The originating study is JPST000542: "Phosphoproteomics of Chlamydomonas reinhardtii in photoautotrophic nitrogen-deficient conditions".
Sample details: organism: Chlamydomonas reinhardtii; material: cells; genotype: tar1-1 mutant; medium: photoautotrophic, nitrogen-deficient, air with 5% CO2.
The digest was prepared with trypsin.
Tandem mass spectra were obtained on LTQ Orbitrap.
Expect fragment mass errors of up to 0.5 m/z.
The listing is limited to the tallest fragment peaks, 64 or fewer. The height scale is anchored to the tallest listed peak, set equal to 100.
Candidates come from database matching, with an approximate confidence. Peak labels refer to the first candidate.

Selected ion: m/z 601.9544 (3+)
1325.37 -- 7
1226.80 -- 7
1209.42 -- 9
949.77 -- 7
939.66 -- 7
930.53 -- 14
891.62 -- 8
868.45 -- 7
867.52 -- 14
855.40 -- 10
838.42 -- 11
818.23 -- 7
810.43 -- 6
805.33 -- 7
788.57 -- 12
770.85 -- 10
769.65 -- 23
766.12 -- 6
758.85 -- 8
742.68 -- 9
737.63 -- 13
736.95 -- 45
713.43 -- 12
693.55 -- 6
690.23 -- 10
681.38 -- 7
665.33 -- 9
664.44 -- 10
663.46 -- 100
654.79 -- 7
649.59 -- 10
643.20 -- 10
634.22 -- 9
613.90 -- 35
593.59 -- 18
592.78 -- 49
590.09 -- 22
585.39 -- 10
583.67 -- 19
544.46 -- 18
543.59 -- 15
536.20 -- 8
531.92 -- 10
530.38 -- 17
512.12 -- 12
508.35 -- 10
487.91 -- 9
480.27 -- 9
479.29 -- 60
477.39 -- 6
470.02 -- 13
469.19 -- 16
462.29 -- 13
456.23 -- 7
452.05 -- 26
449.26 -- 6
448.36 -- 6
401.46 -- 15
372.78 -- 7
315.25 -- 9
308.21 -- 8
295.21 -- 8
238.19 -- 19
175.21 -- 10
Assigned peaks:
663.46 → b13^2
479.29 → y4
736.95 → b14^2
613.90 → b12^2
462.29 → y4-NH3
855.40 → b8
585.39 → a6
480.27 → y4 13C
1226.80 → b12
Peptide call: EGLQGQELGDQAVFGQQ
ID confidence: 90%
Also possible: none in contention
Modifications: none
Formula: C76H118N22O29
Theoretical neutral mass: 1802.8435 Da
Share of listed intensity explained: 31%
Backbone bonds with an ion: 4 of 16
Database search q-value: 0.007
Precursor neutral mass: 1802.841 Da
Residues the ladder does not order: E1-L8, G9-A12, G15-Q17